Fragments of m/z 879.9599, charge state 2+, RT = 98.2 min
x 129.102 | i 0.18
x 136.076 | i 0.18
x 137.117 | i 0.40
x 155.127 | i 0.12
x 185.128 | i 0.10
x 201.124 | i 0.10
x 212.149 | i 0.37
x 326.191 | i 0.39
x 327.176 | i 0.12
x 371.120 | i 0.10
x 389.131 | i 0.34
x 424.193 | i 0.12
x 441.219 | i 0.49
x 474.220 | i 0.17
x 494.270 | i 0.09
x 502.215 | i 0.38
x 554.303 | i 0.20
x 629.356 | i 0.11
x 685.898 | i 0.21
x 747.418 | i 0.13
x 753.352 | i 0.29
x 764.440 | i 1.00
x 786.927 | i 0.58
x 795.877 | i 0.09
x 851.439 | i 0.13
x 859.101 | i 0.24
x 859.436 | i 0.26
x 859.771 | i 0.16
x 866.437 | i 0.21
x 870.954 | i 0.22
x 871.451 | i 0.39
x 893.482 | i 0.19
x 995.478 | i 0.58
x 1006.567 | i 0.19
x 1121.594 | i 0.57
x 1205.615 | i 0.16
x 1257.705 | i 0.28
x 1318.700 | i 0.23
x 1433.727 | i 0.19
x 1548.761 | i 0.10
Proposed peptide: ADSDLK[Label:13C(6)15N(2)]DLEPLIDNGK[Label:13C(6)15N(2)]
Certainty: firm
Alternatives: none found
Mods: a heavy SILAC label on K6 and a heavy SILAC label on K16
Formula: C62[13C]12H123N15[15N]4O29
Bonds covered: 12 of 15
Source protein: WD repeat-containing protein 26 homolog (CG7611, Q7K0L4)
Stretches of unproven order: A1-D2, S3-D4, P10-L11
Identified fragments:
- 137.117: y1-H2O+
- 155.127: y1+
- 212.149: y2+
- 326.191: y3+
- 371.120: b4-H2O+
- 389.131: b4+
- 424.193: y4-NH3+
- 441.219: y4+
- 474.220: a5+
- 494.270: int K[Label:13C(6)15N(2)]DLE
- 502.215: b5+
- 554.303: y5+
- 629.356: y11++
- 685.898: y12++
- 747.418: y7-NH3+
- 753.352: b7+
- 764.440: y7+
- 786.927: y14++
- 866.437: b8+
- 870.954: precursor-H2O++
- 871.451: precursor-NH3++
- 893.482: y8+
- 995.478: b9+
- 1006.567: y9+
- 1121.594: y10+
- 1205.615: b11+
- 1257.705: y11+
- 1318.700: b12+
- 1433.727: b13+

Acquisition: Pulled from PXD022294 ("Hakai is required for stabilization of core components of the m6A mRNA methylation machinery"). Source species: Drosophila melanogaster. Sample details: strain: S2R+; material: cells; silac mix: Hakai knockdown (heavy) vs lacZ control knockdown (light), forward. Cleavage enzyme: trypsin. For these measurements the instrument was Q Exactive Plus and fragmentation was done by HCD.